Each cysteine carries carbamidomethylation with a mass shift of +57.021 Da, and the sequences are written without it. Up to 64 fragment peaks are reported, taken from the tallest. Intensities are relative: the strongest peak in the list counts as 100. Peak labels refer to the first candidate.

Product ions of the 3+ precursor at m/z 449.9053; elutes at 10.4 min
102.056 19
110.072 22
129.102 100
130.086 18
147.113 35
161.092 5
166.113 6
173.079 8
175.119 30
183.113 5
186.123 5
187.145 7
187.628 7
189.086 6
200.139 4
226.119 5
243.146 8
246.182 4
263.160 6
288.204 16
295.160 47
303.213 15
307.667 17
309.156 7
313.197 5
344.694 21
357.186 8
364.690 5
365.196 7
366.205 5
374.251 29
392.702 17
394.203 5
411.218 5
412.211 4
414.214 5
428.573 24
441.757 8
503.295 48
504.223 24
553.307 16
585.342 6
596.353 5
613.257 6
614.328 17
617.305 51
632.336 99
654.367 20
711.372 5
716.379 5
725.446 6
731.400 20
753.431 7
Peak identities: 175.119 is y1, 303.213 is y2, 374.251 is y3, 187.628 is y3++, 503.295 is y4, 632.336 is y5, 731.400 is y6, 366.205 is y6++, 357.186 is b4, 504.223 is b5, 617.305 is b6, 309.156 is b6++, 716.379 is b7, 243.146 is y4-H2O++, 614.328 is y5-H2O, 307.667 is y5-H2O++, 553.307 is b6-CH4SO, 414.214 is b8-H2O++, 428.573 is precursor-CH4SO+++, 200.139 is int. AK, 102.056 is Imm-E
Proposed peptide: GGNKM[Oxidation]IVEEAKR
Chance of being right: 99%
Formula: C55H98N18O19S | Monoisotopic mass: 1346.6976 Da | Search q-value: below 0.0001 | Protein: T-complex protein 1 subunit epsilon (100115898, A0A7M7G6V9) | Species: Nasonia vitripennis | Neutral mass: 1346.694 Da | Order not fixed by the main ion series: G1-K4

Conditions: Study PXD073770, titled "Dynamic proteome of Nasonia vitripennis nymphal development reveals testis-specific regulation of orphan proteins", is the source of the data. The sample derives from Nasonia vitripennis. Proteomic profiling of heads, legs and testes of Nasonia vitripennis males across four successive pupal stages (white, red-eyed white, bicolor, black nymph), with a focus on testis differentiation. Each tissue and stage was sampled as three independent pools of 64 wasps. Tissues crushed in liquid nitrogen, lysed in PBS with 0.1% SDS and protease inhibitors; 15 µg short-run SDS-PAGE, single band in-gel reduced, alkylated, trypsin-digested; label-free nanoLC-MS/MS on Q Exactive HF. Digestion was done with trypsin. Measured on Q Exactive HF.